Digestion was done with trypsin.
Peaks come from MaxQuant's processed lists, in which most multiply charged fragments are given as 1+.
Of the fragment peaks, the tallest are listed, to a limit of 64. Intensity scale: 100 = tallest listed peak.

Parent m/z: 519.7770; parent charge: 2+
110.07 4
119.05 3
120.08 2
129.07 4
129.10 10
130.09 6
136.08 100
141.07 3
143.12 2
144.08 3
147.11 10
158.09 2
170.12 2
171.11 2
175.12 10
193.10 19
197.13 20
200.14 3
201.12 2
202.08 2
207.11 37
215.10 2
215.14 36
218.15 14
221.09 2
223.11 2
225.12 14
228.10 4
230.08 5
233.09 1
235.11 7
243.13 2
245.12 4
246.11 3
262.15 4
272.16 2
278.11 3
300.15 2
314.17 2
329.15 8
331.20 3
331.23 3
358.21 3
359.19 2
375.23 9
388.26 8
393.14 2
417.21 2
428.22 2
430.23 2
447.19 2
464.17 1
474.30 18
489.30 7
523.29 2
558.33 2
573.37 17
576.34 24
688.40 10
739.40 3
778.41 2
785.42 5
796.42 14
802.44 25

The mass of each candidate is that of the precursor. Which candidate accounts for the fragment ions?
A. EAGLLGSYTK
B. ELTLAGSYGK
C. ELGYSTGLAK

C fits best.

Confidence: 99%
Identified fragments:
* 136.08 = imm. Y
* 215.14 = a2+
* 576.34 = y6+
* 193.10 = int. GY-CO
* 796.42 = y8+
* 218.15 = y2+
* 225.12 = b2-H2O+
* 129.10 = y1-H2O+
* 147.11 = y1+
* 388.26 = y4+
* 489.30 = y5+
* 130.09 = y1-NH3+
* 228.10 = int. STG-H2O
* 739.40 = y7+
* 200.14 = y2-H2O+
* 331.23 = y3+
* 246.11 = int. STG
* 221.09 = int. GY
* 243.13 = b2+
* 272.16 = a3+
* 359.19 = int. STGL
* 171.11 = int. LG
* 143.12 = int. LG-CO
* 558.33 = y6-H2O+
* 201.12 = y2-NH3+
* 778.41 = y8-H2O+